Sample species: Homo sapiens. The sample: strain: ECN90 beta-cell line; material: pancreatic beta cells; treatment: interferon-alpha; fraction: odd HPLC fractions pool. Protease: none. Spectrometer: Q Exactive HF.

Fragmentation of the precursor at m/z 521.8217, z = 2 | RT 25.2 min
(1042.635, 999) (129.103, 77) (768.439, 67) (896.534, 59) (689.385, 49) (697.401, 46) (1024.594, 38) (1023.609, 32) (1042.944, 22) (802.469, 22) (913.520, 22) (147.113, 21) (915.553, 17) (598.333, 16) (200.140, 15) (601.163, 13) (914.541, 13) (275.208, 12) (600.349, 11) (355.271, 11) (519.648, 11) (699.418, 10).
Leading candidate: RLDNVVAKK
Probability: 0.90
Molecular formula: C45H83N15O13
Monoisotopic mass: 1041.6295 Da
Matched intensity: 82%
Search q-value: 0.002
Source protein: Neuroendocrine protein 7B2 (SCG5, P05408)
Organism: Homo sapiens
Neutral mass: 1041.629 Da
Order taken from the database: R1-V5
Fragment ions: 129.103 [y1-H2O], 147.113 [y1], 275.208 [y2], 598.333 [b5], 697.401 [b6], 768.439 [b7], 896.534 [b8], 1042.635 [p]